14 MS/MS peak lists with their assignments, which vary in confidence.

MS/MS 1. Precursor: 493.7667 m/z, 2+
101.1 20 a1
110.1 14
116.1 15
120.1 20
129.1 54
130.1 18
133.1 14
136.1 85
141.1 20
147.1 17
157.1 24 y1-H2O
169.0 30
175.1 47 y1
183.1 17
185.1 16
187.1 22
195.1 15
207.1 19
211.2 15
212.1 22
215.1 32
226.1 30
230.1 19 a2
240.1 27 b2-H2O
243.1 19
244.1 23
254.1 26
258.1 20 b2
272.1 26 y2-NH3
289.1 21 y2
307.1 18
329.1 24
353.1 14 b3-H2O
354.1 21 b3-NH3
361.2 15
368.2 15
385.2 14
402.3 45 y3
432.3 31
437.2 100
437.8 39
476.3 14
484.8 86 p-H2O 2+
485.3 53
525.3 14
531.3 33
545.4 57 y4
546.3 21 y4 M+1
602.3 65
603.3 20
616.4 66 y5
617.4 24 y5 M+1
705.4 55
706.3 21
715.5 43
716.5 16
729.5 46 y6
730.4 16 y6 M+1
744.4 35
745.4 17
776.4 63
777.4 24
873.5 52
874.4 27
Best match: QEIAE(+14.02)INR
Estimated confidence: fairly confident, 85%
Modified residues: methylation on E5 | Matched intensity: 31% | Observed mass: 985.519 Da

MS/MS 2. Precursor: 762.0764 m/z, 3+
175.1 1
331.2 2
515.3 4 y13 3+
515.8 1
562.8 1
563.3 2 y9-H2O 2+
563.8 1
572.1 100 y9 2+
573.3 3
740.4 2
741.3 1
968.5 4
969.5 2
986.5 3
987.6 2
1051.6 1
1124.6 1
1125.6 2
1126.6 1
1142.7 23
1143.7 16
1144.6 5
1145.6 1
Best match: NVDILWQAAEIC(+57.02)RRLNGVR as its M+1 isotope
Estimated confidence: leaning, 75%
Observed mass: 2283.207 Da (M+1 peak)

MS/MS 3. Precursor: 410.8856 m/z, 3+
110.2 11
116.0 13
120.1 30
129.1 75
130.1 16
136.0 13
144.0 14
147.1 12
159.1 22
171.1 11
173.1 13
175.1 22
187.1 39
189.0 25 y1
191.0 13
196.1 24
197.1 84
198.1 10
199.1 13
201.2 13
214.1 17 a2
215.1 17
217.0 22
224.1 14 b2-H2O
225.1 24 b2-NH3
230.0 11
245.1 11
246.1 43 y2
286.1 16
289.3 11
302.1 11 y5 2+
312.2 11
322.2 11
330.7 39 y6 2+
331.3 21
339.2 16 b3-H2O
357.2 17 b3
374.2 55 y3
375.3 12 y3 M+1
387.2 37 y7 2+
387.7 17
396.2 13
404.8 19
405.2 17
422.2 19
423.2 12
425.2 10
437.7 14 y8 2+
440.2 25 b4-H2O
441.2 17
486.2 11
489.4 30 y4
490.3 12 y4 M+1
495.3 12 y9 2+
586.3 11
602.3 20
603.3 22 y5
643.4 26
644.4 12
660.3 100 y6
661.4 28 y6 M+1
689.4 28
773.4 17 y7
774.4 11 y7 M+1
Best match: QLDTLGNDKGR(+14.02)
Estimated confidence: leaning, 70%
Also possible: QLDTLGNDK(+14.02)GR (doubtful, 15%)
Source protein: Keratin, type II cytoskeletal 4 (KRT4, P19013) | Observed mass: 1229.635 Da

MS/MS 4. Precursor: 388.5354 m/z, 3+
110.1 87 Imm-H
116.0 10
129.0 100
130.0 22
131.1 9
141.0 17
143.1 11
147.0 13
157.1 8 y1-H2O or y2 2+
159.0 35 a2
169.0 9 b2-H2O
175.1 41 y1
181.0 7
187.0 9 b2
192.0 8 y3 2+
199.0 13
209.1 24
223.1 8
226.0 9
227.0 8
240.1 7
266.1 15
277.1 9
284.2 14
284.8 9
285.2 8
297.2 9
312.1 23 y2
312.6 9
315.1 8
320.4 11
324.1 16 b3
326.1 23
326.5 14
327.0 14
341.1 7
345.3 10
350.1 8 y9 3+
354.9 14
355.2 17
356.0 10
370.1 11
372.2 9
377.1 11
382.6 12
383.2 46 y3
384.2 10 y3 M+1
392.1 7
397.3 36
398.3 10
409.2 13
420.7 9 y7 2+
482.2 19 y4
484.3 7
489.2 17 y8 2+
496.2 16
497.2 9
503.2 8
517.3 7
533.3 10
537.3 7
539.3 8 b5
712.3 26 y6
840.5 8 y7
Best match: DAHKSE(+14.02)VAHR
Estimated confidence: leaning, 70%
Observed mass: 1162.584 Da

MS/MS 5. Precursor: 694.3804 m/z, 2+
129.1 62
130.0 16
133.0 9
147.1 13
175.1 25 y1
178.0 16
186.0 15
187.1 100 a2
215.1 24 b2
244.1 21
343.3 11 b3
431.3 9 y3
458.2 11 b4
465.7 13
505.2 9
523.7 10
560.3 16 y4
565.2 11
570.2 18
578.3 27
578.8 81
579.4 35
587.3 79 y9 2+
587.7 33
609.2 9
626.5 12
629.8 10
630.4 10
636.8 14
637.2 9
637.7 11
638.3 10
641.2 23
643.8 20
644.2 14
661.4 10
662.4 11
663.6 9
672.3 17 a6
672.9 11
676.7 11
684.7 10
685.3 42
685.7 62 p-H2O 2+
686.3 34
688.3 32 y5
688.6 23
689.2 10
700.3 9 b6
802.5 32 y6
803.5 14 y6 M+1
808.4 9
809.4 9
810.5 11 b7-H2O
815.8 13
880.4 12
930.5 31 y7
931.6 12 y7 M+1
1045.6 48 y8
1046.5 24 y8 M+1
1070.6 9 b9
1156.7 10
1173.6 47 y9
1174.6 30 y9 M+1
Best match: TIQDKNKEIE(+14.02)R
Estimated confidence: fairly confident, 85%
Modified residues: methylation on E10 | Matched intensity: 46% | Source protein: Desmoplakin (DSP, P15924) | Observed mass: 1386.746 Da

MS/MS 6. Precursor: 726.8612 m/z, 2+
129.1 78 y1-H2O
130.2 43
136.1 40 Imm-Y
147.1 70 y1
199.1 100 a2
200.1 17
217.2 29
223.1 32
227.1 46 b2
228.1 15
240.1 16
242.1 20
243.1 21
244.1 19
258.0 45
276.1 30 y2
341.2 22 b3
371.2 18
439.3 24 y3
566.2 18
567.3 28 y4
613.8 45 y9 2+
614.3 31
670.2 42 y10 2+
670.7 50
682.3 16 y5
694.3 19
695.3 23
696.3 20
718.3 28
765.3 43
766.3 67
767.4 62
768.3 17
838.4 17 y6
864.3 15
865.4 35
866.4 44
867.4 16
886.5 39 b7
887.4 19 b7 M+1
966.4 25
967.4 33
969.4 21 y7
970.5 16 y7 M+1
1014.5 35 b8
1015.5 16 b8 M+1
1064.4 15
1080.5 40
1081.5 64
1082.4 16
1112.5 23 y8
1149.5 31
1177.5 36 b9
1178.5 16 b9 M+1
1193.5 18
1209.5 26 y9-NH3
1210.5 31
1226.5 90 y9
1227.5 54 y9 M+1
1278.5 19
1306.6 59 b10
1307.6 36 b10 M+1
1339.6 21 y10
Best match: ILNE(+14.02)MRDQYEK
Estimated confidence: fairly confident, 85%
Modified residues: methylation on E4 | Matched intensity: 50% | Observed mass: 1451.708 Da

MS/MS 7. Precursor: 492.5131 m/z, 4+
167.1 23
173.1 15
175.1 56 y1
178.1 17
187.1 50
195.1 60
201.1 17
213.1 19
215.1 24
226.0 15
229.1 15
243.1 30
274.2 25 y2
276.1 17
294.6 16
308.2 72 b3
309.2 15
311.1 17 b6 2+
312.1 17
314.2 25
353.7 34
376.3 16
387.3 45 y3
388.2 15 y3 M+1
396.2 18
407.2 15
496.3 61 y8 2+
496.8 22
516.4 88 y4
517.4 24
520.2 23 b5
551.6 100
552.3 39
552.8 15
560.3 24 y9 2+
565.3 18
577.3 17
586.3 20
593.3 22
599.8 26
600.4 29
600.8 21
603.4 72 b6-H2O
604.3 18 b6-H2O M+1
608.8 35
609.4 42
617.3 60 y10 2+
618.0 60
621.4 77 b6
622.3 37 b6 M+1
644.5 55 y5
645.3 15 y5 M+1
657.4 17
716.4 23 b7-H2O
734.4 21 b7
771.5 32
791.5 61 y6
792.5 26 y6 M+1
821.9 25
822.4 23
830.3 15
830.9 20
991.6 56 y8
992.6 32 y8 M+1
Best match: LGHPDTLNQGE(+14.02)FKELVR
Estimated confidence: fairly confident, 90%
Modified residues: methylation on E11 | Matched intensity: 47% | Source protein: Protein S100-A9 (S100A9, P06702) | Observed mass: 1966.023 Da

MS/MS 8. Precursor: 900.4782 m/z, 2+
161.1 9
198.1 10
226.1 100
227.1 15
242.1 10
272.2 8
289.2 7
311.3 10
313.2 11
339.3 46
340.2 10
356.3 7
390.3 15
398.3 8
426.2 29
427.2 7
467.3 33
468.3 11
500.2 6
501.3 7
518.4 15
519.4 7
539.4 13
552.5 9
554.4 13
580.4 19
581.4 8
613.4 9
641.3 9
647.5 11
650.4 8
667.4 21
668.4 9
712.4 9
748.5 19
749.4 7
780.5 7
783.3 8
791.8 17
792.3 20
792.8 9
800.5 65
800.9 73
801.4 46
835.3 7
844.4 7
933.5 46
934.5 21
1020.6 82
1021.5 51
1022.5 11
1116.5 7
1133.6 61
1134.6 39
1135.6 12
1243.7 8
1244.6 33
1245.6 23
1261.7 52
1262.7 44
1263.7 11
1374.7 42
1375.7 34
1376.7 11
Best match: unidentified
Observed mass: 1798.942 Da

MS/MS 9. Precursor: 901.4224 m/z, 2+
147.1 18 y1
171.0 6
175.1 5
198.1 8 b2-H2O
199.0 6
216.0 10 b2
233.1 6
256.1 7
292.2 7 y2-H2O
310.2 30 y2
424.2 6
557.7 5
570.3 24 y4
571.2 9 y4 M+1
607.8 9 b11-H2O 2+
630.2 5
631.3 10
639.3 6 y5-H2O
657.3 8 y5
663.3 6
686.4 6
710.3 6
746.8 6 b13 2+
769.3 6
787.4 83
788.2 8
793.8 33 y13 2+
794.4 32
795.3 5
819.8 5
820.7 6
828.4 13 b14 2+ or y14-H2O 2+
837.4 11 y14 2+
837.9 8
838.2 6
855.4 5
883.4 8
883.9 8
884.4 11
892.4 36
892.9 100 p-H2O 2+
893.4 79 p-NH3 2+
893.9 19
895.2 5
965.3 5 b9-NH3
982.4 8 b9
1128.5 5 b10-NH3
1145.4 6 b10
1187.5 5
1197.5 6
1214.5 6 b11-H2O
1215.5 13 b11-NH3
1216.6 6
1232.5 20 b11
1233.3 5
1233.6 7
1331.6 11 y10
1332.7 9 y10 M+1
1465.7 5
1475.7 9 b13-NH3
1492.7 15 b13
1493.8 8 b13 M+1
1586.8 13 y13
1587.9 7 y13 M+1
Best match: QSPASPE(+14.02)RDYSPYYK
Estimated confidence: tentative, 40%
Also possible: QSPASPER(+14.02)DYSPYYK (doubtful, 30%); QSPASPERD(+14.02)YSPYYK (doubtful, 15%)
Source protein: Keratin, type I cytoskeletal 13 (KRT13, P13646) | Observed mass: 1800.830 Da

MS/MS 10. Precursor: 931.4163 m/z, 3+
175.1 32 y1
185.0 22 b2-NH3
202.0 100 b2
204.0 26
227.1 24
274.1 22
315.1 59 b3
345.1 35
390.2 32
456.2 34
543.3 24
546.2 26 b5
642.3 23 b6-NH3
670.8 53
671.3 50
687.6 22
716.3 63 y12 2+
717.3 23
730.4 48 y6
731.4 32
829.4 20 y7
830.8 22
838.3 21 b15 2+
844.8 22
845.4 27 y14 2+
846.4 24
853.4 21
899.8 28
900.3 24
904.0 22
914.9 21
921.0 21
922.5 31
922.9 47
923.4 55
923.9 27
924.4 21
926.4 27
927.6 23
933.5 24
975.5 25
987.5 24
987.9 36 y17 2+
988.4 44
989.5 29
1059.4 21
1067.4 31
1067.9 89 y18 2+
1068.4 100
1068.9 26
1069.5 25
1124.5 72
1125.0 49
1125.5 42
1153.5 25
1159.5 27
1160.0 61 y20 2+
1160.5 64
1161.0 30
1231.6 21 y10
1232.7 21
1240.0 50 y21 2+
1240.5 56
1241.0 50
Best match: SNLC(+57.02)ALC(+57.02)IGDEQGE(+14.02)NKC(+57.02)VPNSNE(+14.02)R
Estimated confidence: leaning, 80%
Observed mass: 2791.227 Da

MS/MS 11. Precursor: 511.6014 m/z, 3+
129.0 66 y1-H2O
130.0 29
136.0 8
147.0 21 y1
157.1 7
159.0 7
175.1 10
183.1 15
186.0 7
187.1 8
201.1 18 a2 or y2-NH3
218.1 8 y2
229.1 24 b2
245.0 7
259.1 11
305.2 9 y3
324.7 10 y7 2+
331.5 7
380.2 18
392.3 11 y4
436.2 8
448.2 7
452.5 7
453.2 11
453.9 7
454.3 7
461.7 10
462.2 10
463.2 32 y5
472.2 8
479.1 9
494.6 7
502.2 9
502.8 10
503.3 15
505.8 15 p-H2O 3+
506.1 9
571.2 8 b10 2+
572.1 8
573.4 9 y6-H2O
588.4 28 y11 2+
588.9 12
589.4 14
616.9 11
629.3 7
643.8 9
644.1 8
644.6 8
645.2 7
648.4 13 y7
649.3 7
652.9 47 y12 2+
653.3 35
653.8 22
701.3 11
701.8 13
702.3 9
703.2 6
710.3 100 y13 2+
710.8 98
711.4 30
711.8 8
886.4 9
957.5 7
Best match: LDELRDE(+14.02)GKASSAK
Estimated confidence: tentative, 50%
Also possible: LDELR(+14.02)DEGKASSAK (doubtful, 20%); LDELRD(+14.02)EGKASSAK (doubtful, 20%)
Source protein: Albumin (ALB, P02768) | Observed mass: 1531.782 Da

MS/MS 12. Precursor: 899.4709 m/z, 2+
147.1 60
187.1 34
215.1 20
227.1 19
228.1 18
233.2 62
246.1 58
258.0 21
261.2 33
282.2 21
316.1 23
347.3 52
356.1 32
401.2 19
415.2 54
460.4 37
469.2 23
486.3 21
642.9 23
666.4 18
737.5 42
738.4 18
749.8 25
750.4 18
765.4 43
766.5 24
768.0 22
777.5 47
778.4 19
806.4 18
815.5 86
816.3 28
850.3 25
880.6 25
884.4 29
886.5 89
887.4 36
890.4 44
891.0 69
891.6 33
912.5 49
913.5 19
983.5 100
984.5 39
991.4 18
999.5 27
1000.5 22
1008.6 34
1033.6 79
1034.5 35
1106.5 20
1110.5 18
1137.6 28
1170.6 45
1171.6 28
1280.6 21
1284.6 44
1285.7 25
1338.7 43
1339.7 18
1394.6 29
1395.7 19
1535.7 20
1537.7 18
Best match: no reliable match
Observed mass: 1796.927 Da

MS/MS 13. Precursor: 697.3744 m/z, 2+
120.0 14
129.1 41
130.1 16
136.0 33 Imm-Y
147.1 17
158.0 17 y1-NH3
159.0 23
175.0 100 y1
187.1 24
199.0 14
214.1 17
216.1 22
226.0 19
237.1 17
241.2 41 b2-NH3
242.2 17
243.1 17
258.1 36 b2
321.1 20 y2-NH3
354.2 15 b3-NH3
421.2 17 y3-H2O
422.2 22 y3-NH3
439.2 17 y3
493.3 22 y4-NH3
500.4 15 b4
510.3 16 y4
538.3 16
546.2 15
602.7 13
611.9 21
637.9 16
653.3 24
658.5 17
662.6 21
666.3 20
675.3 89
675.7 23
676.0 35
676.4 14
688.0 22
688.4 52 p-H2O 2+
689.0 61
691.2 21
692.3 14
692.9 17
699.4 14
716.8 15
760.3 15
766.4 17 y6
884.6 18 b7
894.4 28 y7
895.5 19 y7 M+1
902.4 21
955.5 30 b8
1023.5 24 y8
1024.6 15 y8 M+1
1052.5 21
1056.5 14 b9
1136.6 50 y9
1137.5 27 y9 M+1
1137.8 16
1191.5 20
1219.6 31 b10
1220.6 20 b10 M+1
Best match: TRLEQE(+14.02)IATYR
Estimated confidence: fairly confident, 85%
Modified residues: methylation on E6 | Matched intensity: 46% | Observed mass: 1392.734 Da

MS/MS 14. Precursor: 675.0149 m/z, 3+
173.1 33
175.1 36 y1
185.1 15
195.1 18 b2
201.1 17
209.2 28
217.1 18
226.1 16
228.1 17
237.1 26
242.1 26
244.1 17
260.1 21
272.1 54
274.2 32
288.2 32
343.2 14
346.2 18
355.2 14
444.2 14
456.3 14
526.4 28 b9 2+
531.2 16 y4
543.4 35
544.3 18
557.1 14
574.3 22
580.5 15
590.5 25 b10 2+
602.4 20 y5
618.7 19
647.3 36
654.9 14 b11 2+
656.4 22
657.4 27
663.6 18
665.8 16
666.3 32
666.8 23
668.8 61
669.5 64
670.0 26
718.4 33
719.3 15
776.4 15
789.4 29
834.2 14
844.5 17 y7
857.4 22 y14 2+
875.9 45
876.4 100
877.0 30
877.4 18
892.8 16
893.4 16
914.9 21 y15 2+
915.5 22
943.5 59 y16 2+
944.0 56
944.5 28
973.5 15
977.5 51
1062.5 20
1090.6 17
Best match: HGDDLR(+14.02)NTKQEIAEINR
Estimated confidence: tentative, 40%
Also possible: HGDD(+14.02)LRNTKQEIAEINR (doubtful, 25%); HGDDLRNTK(+14.02)QEIAEINR (doubtful, 15%)
Observed mass: 2022.023 Da

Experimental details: In terms of species, the sample is from Homo sapiens. The proteins were cleaved with trypsin. Fragment masses are of low resolution, good to about 0.5 m/z.